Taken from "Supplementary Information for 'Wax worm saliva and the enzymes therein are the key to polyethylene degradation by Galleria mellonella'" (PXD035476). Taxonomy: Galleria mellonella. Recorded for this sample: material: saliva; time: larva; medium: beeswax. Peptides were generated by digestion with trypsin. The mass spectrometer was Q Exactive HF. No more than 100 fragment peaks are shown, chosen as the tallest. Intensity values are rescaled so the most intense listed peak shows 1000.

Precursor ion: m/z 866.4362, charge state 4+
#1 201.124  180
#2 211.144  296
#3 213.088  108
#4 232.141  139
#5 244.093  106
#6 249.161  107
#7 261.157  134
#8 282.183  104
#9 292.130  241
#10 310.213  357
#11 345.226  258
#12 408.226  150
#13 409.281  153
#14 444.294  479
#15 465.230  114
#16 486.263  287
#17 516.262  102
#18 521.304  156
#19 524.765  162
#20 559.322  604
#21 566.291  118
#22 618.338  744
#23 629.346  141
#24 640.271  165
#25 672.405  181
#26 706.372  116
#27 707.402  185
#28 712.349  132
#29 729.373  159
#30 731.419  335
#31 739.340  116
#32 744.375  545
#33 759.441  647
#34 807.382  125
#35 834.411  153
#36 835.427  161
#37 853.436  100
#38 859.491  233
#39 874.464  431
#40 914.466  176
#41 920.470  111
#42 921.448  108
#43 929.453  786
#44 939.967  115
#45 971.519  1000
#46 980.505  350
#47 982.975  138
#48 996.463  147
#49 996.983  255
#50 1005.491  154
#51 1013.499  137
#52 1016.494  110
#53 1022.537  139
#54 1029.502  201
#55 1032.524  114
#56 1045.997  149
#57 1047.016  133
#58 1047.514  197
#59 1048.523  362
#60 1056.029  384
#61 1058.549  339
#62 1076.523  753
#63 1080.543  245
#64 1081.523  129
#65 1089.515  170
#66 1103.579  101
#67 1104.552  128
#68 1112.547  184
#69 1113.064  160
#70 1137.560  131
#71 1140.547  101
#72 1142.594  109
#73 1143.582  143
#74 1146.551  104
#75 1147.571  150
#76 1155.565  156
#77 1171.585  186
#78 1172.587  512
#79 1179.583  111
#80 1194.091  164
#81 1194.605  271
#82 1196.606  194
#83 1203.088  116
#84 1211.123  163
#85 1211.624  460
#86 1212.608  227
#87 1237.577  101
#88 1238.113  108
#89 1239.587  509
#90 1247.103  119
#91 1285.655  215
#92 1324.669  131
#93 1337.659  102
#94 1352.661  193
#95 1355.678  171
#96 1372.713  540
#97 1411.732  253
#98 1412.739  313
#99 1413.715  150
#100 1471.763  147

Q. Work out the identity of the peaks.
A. 232.141 is y2, 345.226 is y3, 444.294 is y4, 559.322 is y5, 672.405 is y6, 759.441 is y7, 874.464 is y8, 971.519 is y9, 486.263 is y9++, 1058.549 is y10, 1172.587 is y11, 1372.713 is y13, 1471.763 is y14, 1005.491 is y19++, 1056.029 is y20++, 1194.091 is y22++, 516.262 is b4, 629.346 is b5, 744.375 is b6, 929.453 is b8, 465.230 is b8++, 1076.523 is b9, 1239.587 is b10, 1352.661 is b11, 996.463 is b17++, 1045.997 is b18++, 1089.515 is b19++, 1203.088 is b21++, 1155.565 is y11-NH3, 1355.678 is y13-NH3, 939.967 is y18-NH3++, 996.983 is y19-NH3++, 1047.016 is y20-H2O++, 1047.514 is y20-NH3++, 1137.560 is b20-NH3++, 1048.523 is a9, 1324.669 is a11, 201.124 is internal-SI, 213.088 is internal-PD, 244.093 is internal-DQ

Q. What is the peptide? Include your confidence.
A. {"IRDMIDQGFYITNTGEHVSINSPDSIDVLGR": 0.99}

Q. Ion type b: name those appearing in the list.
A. b4, b5, b6, b8, b9, b10, b11, b17, b18, b19 and b21.

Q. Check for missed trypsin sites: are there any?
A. Yes; the enzyme missed 1, after R2.

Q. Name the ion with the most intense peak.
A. Ion y9 is the peak at m/z 971.519: the last 9 residues (PDSIDVLGR), charge 1+.